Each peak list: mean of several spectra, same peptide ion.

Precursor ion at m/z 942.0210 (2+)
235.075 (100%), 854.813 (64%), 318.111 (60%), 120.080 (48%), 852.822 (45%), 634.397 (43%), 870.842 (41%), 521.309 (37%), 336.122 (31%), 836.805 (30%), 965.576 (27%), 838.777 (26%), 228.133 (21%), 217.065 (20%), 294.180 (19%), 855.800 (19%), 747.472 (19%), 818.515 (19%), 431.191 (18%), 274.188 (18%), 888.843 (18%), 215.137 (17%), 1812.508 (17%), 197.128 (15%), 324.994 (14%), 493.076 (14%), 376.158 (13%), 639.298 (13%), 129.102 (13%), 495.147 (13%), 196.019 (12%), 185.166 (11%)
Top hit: M[Oxidation]STLLENIFAIINLFK
Confidence: very high
Mods: oxidation on M1
Matched intensity: 58%
Organism: Homo sapiens
Order not shown by the fragments: M1-S2, L4-I8, N13-L14, F15-K16
Interpreted peaks: Imm-F 120.080; y1-H2O 129.102; internal-TL-H2O 197.128; internal-TL 215.137; b2-H2O 217.065; internal-NI 228.133; b2 235.075; y2 294.180; b3-H2O 318.111; b3 336.122; b4-H2O 431.191; y4 521.309; y5 634.397; y6 747.472; y7 818.515; y8 965.576

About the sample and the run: The sample originates from Homo sapiens. How were the ions fragmented? By HCD.